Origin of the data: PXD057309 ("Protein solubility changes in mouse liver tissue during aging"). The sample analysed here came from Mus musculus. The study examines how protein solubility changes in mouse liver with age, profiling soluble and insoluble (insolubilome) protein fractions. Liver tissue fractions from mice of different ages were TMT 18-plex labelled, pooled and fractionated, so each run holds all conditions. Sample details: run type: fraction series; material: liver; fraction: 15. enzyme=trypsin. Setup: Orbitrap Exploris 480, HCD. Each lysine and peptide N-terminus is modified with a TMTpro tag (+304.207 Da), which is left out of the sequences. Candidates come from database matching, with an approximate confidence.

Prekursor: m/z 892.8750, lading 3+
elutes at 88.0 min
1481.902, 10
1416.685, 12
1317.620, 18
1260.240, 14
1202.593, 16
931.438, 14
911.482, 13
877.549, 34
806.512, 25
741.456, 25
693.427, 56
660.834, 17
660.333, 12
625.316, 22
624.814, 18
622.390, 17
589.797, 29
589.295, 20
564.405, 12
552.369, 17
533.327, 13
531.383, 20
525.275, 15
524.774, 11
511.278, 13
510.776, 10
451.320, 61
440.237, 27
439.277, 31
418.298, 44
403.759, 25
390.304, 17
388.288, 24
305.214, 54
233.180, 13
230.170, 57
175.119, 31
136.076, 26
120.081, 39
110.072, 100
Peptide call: LLLQEVRLPDLPGNYVTK
Assignment confidence: 0.90
Elemental formula: C111[13C]14H208N26[15N]4O33; Calculated mass: 2675.5871 Da; Matched intensity: 27%; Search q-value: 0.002; Residues the ladder does not order: L3-D10, L11-V16
Annotation:
1481.902, 10 <b10>
1416.685, 12 <?>
1317.620, 18 <?>
1260.240, 14 <?>
1202.593, 16 <?>
931.438, 14 <?>
911.482, 13 <?>
877.549, 34 <?>
806.512, 25 <?>
741.456, 25 <b10++>
693.427, 56 <?>
660.834, 17 <?>
660.333, 12 <?>
625.316, 22 <?>
624.814, 18 <?>
622.390, 17 <?>
589.797, 29 <?>
589.295, 20 <?>
564.405, 12 <?>
552.369, 17 <y2>
533.327, 13 <?>
531.383, 20 <b2>
525.275, 15 <?>
524.774, 11 <?>
511.278, 13 <?>
510.776, 10 <?>
451.320, 61 <y1>
440.237, 27 <?>
439.277, 31 <?>
418.298, 44 <b1>
403.759, 25 <?>
390.304, 17 <a1>
388.288, 24 <?>
305.214, 54 <tag ion>
233.180, 13 <?>
230.170, 57 <?>
175.119, 31 <?>
136.076, 26 <imm. Y>
120.081, 39 <?>
110.072, 100 <?>